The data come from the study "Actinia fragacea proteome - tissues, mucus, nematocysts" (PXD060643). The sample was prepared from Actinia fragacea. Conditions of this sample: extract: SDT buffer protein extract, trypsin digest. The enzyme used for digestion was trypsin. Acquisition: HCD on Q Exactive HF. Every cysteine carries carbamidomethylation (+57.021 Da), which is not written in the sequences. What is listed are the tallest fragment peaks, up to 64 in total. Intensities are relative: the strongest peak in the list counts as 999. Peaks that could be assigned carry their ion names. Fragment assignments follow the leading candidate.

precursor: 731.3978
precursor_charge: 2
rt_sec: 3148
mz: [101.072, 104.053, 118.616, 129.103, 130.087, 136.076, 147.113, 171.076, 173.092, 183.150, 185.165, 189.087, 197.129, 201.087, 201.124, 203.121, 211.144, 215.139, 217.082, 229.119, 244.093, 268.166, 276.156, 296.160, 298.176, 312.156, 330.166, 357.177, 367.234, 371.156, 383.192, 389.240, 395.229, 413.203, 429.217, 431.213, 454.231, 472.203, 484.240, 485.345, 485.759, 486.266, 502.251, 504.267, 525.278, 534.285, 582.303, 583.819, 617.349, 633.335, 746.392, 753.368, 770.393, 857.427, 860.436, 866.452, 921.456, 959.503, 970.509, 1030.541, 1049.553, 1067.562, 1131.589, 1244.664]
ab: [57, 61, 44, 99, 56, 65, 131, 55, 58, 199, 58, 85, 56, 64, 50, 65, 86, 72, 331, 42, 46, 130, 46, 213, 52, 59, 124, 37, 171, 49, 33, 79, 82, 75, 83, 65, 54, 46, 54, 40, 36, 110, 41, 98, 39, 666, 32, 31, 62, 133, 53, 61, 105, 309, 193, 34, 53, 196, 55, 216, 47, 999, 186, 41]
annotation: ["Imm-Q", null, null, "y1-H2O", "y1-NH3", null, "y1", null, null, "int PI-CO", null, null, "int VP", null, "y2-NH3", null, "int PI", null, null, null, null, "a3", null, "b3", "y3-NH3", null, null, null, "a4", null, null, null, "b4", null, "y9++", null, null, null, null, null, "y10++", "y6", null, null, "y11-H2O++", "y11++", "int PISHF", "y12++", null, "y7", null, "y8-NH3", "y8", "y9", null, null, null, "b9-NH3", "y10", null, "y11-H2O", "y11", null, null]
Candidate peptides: {"[-17.0265]-QALVPISHFGGGPAK": "confident, 99%"}
Mods: cyclisation to pyroglutamate on the N-terminus
Elemental formula: C68H104N18O18
Calculated monoisotopic mass: 1460.7776 Da
Error: +2.4 ppm
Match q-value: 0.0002
Measured neutral mass: 1460.781 Da
Likely interfering peptide: TDLTAVNELDLEK, 2+, precursor 730.88. Ions: b2 217.082, y2 276.156, b3 330.166, y3 389.240, b4 431.213, b5 502.251, y4 504.267, y5 617.349, y6 746.392, y7 860.436, y9 1030.541, y10 1131.589